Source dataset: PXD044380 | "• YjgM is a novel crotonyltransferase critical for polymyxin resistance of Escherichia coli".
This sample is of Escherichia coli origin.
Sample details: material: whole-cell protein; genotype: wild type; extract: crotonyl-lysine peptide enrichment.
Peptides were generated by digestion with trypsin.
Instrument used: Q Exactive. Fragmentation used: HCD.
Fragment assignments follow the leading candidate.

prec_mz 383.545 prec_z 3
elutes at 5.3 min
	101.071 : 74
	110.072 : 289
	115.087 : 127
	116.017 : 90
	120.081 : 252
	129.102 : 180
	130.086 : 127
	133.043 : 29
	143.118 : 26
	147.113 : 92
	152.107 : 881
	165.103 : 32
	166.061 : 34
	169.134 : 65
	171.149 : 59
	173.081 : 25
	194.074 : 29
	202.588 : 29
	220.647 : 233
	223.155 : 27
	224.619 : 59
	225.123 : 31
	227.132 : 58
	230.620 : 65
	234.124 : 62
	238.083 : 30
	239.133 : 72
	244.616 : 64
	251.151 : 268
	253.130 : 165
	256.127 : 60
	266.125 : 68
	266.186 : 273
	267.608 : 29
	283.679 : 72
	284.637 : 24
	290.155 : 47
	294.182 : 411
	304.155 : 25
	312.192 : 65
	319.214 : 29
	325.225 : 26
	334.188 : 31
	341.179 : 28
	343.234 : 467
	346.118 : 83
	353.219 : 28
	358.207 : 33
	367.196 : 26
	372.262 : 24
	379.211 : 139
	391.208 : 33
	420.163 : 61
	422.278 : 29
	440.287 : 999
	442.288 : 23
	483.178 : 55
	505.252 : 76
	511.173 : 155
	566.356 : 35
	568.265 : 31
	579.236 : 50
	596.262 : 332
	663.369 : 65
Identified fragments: [(147.113, "y1 +K"), (343.234, "y2 +K[Crotonyl]"), (440.287, "y3 +P"), (220.647, "y3(2+)"), (251.151, "b2 +LH"), (379.211, "b3 +Q"), (596.262, "b5 +C[Carbamidomethyl]G"), (129.102, "y1-H2O"), (130.086, "y1-NH3"), (325.225, "y2-H2O"), (422.278, "y3-H2O"), (579.236, "b5-NH3"), (223.155, "a2"), (568.265, "a5"), (266.125, "internal HQ"), (266.186, "internal PK[Crotonyl]-CO"), (294.182, "internal PK[Crotonyl]"), (346.118, "internal QC[Carbamidomethyl]G"), (483.178, "internal HQC[Carbamidomethyl]G"), (101.071, "immonium Q"), (110.072, "immonium H"), (133.043, "immonium C(cam)")]
Best hit: LHQC[Carbamidomethyl]GLPK[Crotonyl]K
Posterior probability: 0.99
Mods: carbamidomethylation on C4 and crotonylation on K8 | Formula: C51H85N15O13S | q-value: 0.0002 | Organism: Escherichia coli | Measured neutral mass: 1147.613 Da | Stretches of unproven order: L1-H2, C4-G5